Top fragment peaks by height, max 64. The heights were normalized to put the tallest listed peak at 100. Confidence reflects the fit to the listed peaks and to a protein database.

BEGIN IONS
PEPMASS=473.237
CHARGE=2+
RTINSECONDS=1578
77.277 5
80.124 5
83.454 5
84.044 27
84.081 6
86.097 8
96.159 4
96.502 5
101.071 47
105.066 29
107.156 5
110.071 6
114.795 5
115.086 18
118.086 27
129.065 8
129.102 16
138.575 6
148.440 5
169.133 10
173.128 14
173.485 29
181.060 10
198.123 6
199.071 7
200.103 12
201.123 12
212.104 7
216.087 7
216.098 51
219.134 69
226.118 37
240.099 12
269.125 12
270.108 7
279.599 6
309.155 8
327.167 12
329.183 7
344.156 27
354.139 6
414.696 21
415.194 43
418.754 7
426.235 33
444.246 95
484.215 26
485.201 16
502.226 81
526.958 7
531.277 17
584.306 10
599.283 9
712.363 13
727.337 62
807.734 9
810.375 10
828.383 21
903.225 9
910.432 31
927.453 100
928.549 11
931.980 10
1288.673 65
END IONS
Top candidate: SQQASPQTV (confidence 0.99)
Mods: none
Intensity explained: 60%
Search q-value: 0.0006
Taxon: Homo sapiens
Precursor neutral mass: 944.459 Da
Order taken from the database: S1-Q2
Assignments:
immonium Q-NH3	84.044
immonium Q	101.071
y_1	118.086
internal PQ-CO	198.123
b_2-NH3	199.071
internal QA	200.103
y_2-H2O	201.123
b_2	216.098
y_2	219.134
internal PQ	226.118
internal PQT-H2O	309.155
internal PQT	327.167
y_3-H2O	329.183
b_3	344.156
b_4	415.194
y_4-H2O	426.235
y_4	444.246
b_5-H2O	484.215
b_5-NH3	485.201
b_5	502.226
y_5	531.277
y_6-H2O	584.306
b_6	599.283
y_7-H2O	712.363
b_7	727.337
b_8-H2O	810.375
b_8	828.383

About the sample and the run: Sampled organism(s): Homo sapiens. Sample details: run type: fraction series; strain: SK-N-MC expressing HLA-A*02:01; material: cells; health: Ewing sarcoma; treatment: untreated; extract: HLA class I peptides (bb7.2 immunoprecipitation); fraction: 7. No protease step here; the peptides were measured undigested. Acquisition instrument: Orbitrap Fusion.